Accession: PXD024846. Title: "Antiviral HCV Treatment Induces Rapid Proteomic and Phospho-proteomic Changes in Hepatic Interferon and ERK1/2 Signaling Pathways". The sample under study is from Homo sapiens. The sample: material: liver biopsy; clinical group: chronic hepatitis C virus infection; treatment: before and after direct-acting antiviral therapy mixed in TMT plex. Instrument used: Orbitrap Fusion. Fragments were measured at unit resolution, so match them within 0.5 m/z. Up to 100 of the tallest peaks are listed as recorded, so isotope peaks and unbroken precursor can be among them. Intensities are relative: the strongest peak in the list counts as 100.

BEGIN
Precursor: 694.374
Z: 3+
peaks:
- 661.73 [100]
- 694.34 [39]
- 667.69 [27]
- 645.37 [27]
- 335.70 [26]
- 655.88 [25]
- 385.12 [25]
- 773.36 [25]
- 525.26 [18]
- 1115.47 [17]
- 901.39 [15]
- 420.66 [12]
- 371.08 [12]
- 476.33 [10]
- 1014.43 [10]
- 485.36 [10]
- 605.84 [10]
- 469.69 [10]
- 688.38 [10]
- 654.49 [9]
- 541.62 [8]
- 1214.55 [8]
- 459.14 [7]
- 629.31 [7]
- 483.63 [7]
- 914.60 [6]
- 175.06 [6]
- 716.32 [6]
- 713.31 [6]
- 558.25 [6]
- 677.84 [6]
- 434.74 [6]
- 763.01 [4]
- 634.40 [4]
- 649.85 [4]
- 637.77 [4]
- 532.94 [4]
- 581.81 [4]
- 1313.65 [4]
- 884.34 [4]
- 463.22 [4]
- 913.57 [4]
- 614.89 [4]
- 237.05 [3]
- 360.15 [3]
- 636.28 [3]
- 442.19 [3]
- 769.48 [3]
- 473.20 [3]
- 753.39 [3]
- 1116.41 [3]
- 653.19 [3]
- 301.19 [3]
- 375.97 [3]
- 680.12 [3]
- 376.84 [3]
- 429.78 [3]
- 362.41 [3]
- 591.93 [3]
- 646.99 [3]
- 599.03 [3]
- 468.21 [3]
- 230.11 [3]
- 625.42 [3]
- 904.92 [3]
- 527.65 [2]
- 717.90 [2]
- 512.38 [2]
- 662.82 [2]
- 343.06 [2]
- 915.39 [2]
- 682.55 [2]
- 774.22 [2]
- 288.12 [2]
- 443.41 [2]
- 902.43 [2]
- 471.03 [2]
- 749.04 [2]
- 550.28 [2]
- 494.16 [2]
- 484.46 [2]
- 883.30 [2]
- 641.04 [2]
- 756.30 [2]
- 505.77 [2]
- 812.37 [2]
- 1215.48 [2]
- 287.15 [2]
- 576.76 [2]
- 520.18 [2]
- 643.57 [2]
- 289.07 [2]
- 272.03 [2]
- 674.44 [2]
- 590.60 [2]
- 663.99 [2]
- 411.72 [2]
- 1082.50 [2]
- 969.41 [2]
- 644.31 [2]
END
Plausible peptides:
  [+229.1629]-SRQS[+79.9663]VVTLQGSAVVANR, 0.75
  [+229.1629]-S[+79.9663]RQSVVTLQGSAVVANR, 0.20
Localization is not certain.
Protein match: Protein phosphatase Slingshot homolog 3 (SSH3, Q8TE77)
Protein positions: 599-615
Measured neutral mass: 2080.100 Da
Interpreted peaks under the best match:
175.06: y1
237.05: b2(2+)
335.70: b4-98(2+)
343.06: y3-17
360.15: y3
385.12: b5-98(2+) or b4(2+)
434.74: b6-98(2+)
459.14: y4
473.20: b2
483.63: b6(2+)
485.36: b7-98(2+)
525.26: b7-18(2+)
541.62: b8-98(2+)
605.84: b9-98(2+)
629.31: y6
634.40: b10-98(2+)
654.49: b9(2+)
661.73: precursor-98(3+)
677.84: b11-98(2+)
688.38: precursor-18(3+)
713.31: b12-98(2+)
716.32: y7
763.01: b13-98(2+)
773.36: y8
774.22: y8+i
884.34: y9-17
901.39: y9
902.43: y9+i
904.92: b16-98(2+)
969.41: b7-98
1014.43: y10
1082.50: b8-98
1115.47: y11
1116.41: y11+i
1214.55: y12
1215.48: y12+i
1313.65: y13